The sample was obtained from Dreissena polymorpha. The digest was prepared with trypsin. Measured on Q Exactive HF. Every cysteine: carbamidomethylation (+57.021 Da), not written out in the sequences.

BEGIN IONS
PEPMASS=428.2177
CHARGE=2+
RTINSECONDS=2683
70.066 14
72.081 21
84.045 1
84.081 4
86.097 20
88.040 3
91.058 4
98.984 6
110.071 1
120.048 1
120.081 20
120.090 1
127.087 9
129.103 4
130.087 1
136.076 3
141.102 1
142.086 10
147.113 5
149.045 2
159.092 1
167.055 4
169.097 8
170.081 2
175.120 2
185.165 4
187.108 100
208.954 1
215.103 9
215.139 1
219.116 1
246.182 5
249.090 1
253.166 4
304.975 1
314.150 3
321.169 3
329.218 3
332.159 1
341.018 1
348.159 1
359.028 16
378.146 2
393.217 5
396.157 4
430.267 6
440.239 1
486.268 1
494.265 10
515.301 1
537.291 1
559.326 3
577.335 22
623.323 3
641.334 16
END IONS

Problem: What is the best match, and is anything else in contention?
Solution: DVFTM[+15.9949]VK
Confidence: 99%
Close rivals: none in contention

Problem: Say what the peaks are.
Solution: 187.108: a(2), 577.335: y(5)-CH4SO, 72.081: V immonium, 120.081: F immonium, 641.334: y(5), 494.265: y(4), 215.103: b(2), 430.267: y(4)-CH4SO, 246.182: y(2), 147.113: y(1), 393.217: y(3), 129.103: y(1)-H2O, 396.157: internal FTM[+15.9949], 84.081: K-NH3 immonium, 329.218: y(3)-CH4SO, 88.040: a(1), 321.169: y(5)++, 623.323: y(5)-H2O, 378.146: internal FTM[+15.9949]-H2O, 130.087: y(1)-NH3, 249.090: internal TM[+15.9949], 348.159: internal TM[+15.9949]V